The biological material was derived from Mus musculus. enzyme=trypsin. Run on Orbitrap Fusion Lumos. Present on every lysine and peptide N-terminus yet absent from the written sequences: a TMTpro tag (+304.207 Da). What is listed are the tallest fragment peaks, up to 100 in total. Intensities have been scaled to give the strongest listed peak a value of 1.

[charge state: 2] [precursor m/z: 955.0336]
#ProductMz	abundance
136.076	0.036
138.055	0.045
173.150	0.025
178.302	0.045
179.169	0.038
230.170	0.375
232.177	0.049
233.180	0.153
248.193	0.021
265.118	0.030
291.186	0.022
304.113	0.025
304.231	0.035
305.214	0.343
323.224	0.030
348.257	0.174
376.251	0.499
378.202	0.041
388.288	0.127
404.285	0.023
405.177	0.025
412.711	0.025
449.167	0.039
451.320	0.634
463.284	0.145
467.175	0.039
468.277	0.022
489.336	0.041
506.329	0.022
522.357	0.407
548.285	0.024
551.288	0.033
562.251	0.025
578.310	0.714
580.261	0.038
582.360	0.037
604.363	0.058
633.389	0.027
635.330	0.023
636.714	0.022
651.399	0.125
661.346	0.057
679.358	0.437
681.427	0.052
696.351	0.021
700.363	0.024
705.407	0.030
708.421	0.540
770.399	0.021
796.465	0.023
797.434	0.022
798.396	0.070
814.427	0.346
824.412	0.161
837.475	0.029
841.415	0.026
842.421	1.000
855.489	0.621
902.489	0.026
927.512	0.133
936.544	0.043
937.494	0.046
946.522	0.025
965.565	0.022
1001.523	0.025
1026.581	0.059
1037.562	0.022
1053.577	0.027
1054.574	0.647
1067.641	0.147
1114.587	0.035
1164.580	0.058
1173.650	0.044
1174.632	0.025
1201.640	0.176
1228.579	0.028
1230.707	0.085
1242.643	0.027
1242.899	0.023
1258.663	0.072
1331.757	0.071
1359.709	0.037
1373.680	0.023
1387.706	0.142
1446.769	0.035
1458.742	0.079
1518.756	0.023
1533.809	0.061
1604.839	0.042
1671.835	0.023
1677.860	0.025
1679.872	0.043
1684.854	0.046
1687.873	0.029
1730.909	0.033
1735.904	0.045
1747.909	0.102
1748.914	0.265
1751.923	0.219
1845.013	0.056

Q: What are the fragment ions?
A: {"y1 +K": 451.320, "y2 +A": 522.357, "y3 +E": 651.399, "y4 +G": 708.421, "y5 +F": 855.489, "y7 +IV": 1067.641, "y8 +Y": 1230.707, "y9 +T": 1331.757, "y10 +D": 1446.769, "y11 +S": 1533.809, "b1 +A": 376.251, "b2 +S": 463.284, "b3 +D": 578.310, "b4 +T": 679.358, "b5 +Y": 842.421, "b7 +IV": 1054.574, "b8 +F": 1201.640, "b9 +G": 1258.663, "b10 +E": 1387.706, "b11 +A": 1458.742, "y3-H2O": 633.389, "y5-H2O": 837.475, "y6-H2O": 936.544, "b4-H2O": 661.346, "b5-H2O": 824.412, "b6-H2O": 937.494, "a1": 348.257, "a5": 814.427, "a7": 1026.581, "a8": 1173.650, "a10": 1359.709, "p-NH3++": 946.522, "int(TY)": 265.118, "int(SDT)": 304.113, "int(TYI)": 378.202, "int(FGEA)": 405.177, "int(SDTY)": 467.175, "imm(Y)": 136.076, "whole tag": 305.214}

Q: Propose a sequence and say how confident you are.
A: ASDTYIVFGEAK
Confidence: almost certain
Lower-ranked matches: none found

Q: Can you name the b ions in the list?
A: b1, b2, b3, b4, b5, b7, b8, b9, b10 and b11.

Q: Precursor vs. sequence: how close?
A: The deviation from the calculated m/z of 955.0318 is +1.9 ppm.